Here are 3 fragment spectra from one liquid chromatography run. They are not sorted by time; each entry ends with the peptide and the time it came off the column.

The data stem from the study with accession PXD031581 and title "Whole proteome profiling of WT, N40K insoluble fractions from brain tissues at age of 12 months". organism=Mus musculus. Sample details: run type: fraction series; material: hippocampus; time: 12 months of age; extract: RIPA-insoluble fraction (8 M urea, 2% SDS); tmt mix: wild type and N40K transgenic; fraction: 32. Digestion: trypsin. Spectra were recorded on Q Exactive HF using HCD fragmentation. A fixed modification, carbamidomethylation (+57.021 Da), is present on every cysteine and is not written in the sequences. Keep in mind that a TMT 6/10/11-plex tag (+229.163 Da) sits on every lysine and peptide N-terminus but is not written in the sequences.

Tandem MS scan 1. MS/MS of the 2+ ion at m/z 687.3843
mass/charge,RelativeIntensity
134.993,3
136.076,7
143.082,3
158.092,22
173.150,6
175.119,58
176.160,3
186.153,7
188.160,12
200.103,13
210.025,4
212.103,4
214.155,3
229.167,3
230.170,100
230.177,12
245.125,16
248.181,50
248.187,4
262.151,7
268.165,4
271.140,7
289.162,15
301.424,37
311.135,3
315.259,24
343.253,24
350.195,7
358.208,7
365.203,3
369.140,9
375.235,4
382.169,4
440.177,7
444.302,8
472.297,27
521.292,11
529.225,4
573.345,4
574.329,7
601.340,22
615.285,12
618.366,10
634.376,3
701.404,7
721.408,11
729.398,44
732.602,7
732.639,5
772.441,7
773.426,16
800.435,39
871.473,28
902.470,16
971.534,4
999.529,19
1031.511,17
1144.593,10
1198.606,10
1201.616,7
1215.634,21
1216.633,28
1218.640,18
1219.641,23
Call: LEEQAAQLSR (prob. 99%)
Matched peaks:
143.082,int AA
158.092,y1-NH3
175.119,y1
200.103,int QA
230.170,tag ion
245.125,y2-NH3
262.151,y2
271.140,int QAA
315.259,a1
343.253,b1
358.208,y3-NH3
375.235,y3
444.302,a2
472.297,b2
573.345,a3
574.329,y5
601.340,b3
701.404,a4
729.398,b4
772.441,a5
773.426,y7
800.435,b5
871.473,b6
902.470,y8
971.534,a7
999.529,b7
1031.511,y9
Recorded at 35.9 min

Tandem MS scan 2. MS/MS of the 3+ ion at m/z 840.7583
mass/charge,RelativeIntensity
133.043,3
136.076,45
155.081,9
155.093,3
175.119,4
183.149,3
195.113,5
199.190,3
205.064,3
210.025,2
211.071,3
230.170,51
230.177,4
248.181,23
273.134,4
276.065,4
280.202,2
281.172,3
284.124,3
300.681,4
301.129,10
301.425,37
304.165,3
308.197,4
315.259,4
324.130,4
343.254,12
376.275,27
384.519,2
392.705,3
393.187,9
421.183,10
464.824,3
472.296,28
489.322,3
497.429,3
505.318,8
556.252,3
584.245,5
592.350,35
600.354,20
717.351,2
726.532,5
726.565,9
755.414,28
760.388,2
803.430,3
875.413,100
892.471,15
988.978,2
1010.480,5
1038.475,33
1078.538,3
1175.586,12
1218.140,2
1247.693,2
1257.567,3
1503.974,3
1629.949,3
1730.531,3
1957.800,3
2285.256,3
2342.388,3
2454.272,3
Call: IEQCDYPPLPGEHYSEK (prob. 99%)
Matched peaks:
133.043,imm(C(cam))
136.076,imm(Y)
155.081,int PG
195.113,int PP
230.170,tag ion
273.134,int HY-CO
276.065,int CD
284.124,int PGE
301.129,int HY
308.197,int PPL
315.259,a1
324.130,int GEH
343.254,b1
376.275,y1
421.183,int PGEH
472.296,b2
505.318,y2
584.245,int PGEHY
592.350,y3
600.354,b3
755.414,y4
760.388,b4
875.413,b5
892.471,y5
1010.480,a6
1038.475,b6
1078.538,y7
1175.586,y8
Recorded at 52.3 min

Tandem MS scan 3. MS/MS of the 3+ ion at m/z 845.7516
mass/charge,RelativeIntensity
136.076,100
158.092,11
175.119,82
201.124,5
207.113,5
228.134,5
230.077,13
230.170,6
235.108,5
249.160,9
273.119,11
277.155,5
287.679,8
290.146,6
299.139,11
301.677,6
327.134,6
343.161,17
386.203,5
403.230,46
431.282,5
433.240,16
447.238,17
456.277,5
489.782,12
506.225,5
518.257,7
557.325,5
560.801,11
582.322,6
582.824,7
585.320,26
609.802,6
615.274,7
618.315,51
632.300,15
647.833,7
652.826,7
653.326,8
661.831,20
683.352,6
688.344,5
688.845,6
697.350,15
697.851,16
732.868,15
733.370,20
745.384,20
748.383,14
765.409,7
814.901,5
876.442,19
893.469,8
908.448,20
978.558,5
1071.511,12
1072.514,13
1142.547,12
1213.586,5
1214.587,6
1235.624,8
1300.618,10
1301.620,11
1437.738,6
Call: SREYQLNDSAAYYLNDLDR (prob. 99%)
Matched peaks:
136.076,imm(Y)
158.092,y1-NH3
175.119,y1
207.113,int AY-CO
228.134,int LN
230.077,int ND
230.170,tag ion
235.108,int AY
249.160,int YL-CO
273.119,y2-NH3
277.155,int YL
290.146,y2
299.139,int YY-CO
301.677,b3²⁺
327.134,int YY
343.161,int LND
386.203,y3-NH3
403.230,y3
447.238,b5²⁺
456.277,b2-NH3
506.225,int YLND
518.257,y4
560.801,b7²⁺
585.320,b3-NH3
609.802,b8-NH3²⁺
615.274,y5-NH3
618.315,b8²⁺
632.300,y5
652.826,b9-H2O²⁺
653.326,b9-H2O²⁺ iso1
661.831,b9²⁺
688.344,b10-H2O²⁺
688.845,b10-H2O²⁺ iso1
697.350,b10²⁺
697.851,b10²⁺ iso1
732.868,b11²⁺
733.370,b11²⁺ iso1
745.384,y6
748.383,b4-NH3
765.409,b4
876.442,b5-NH3
893.469,b5
908.448,y7
1071.511,y8
1072.514,y8 iso1
1142.547,y9
1213.586,y10
1214.587,y10 iso1
1235.624,b8
1300.618,y11
1301.620,y11 iso1
Recorded at 68.6 min